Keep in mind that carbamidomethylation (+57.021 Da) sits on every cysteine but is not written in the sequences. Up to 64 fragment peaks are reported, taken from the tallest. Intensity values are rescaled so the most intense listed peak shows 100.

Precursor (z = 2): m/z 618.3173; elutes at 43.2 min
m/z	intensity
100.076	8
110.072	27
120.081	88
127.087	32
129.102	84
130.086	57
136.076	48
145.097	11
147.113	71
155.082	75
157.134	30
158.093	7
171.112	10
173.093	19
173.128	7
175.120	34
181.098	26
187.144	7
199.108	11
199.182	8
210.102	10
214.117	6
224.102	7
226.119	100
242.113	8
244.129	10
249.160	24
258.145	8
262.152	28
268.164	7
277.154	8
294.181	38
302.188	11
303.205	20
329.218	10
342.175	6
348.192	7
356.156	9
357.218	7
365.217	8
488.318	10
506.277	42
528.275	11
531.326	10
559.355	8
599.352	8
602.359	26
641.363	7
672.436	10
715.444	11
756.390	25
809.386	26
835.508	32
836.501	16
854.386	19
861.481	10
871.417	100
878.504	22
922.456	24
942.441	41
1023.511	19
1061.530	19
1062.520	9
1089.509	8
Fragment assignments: y1 (147.11) | y2 (294.18) | y3 (365.22) | b4 (528.28) | b5 (641.36) | b6 (756.39) | b7 (871.42) | b8 (942.44) | b9 (1089.51) | y1-H2O (129.10) | y1-NH3 (130.09) | y2-NH3 (277.15) | y3-NH3 (348.19) | y9-H2O (1061.53) | b7-NH3 (854.39) | Imm-F (120.08)
Match: RLEELDDAFK
Match confidence: 99%
Runners-up: none close
Mods: none
Precursor error: +0.6 ppm
Explained intensity: 39%
Backbone bonds with an ion: 6 of 9
From protein: Succinate dehydrogenase [ubiquinone] iron-sulfur subunit, mitochondrial (SDH2, B7GA40)
Protein positions: 230-239
Taxon: Phaeodactylum tricornutum
Measured neutral mass: 1234.620 Da
Order not fixed by the main ion series: R1-E4

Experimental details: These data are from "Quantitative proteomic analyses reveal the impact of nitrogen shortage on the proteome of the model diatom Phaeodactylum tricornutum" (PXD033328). The biological source of the sample is Phaeodactylum tricornutum. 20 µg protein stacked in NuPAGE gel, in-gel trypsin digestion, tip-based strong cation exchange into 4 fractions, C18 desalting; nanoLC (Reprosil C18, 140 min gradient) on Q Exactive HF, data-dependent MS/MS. Conditions of this sample: strain: Pt1 CCMP2561; material: cells; time: 7 days. Digestion: trypsin. Note that the data were acquired on Q Exactive HF with HCD fragmentation.